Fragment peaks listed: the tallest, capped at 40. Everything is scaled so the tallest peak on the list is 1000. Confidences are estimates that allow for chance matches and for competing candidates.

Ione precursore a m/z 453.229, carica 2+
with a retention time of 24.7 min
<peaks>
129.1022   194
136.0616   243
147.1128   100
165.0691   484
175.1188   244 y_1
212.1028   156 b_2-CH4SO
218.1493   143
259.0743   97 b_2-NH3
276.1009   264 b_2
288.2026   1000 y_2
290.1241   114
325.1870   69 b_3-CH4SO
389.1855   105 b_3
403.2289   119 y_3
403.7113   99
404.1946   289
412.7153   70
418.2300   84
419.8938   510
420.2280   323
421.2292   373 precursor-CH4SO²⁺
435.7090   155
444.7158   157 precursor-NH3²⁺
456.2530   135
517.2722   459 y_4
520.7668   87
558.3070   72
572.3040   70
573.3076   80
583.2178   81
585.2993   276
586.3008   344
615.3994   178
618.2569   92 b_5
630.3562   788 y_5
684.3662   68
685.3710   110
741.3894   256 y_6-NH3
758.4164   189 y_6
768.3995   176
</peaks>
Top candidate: M[+15.9949]QLNDLR (99%)
Matched intensity: 49%; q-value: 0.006; From protein: Large ribosomal subunit protein uL15 (rplO, Q9HWF4); Position in protein: 1-7; Organism: Pseudomonas aeruginosa; Precursor neutral mass: 904.443 Da; Residues whose order the peaks leave open: none

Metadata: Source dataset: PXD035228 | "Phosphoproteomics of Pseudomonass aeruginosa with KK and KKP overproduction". In terms of species, the sample is from Pseudomonas aeruginosa PAO1. Conditions of this sample: strain: PAO1; genotype: overexpression of pfkA-pfkB-pfpC (KKP) from pHERD20T; treatment: L-arabinose induction; medium: LB with ampicillin. Proteins were subjected to digestion with trypsin. For these measurements the instrument was Q Exactive HF and fragmentation was done by HCD.